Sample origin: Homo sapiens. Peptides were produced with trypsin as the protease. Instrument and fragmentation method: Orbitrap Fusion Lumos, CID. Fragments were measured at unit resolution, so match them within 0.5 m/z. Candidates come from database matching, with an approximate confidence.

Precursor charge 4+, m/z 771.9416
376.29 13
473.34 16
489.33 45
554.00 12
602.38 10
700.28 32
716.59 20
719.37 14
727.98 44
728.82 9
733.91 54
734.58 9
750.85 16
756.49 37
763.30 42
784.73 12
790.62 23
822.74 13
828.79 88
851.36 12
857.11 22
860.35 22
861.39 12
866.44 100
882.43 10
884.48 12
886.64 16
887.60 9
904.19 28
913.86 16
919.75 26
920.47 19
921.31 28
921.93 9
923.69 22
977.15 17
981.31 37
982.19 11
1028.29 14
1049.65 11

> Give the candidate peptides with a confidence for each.
[TMT6plex]-VPNAC[Carbamidomethyl]LFTINK[TMT6plex]EDHTLGNIIK[TMT6plex] (confidence 99%)

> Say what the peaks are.
| m/z | ion |
|---|---|
| 866.44 | b19^3+ or b6-18 |
| 828.79 | b18^3+ |
| 733.91 | b15^3+ |
| 489.33 | y2 |
| 981.31 | b13^2+ |
| 700.28 | b14^3+ |
| 904.19 | b20^3+ |
| 919.75 | y20^3+ |
| 790.62 | b17^3+ |
| 923.69 | b12^2+ |
| 716.59 | y4 |
| 920.47 | y12^2+ |
| 977.15 | y13^2+ |
| 886.64 | y6 |
| 376.29 | y1 |
| 884.48 | b6 |
| 1049.65 | b14^2+ |
| 602.38 | y3 |
| 887.60 | y6 isotope |
| 734.58 | y15^3+ |

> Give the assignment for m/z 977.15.
At m/z 977.15 the ion is y13^2+, which denotes the last 13 residues (INKEDHTLGNIIK), charge 2+.

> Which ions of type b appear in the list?
b6, b12, b13, b14, b15, b17, b18 and b20.

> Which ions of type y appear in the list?
y1, y2, y3, y4, y6, y12, y13, y15 and y20.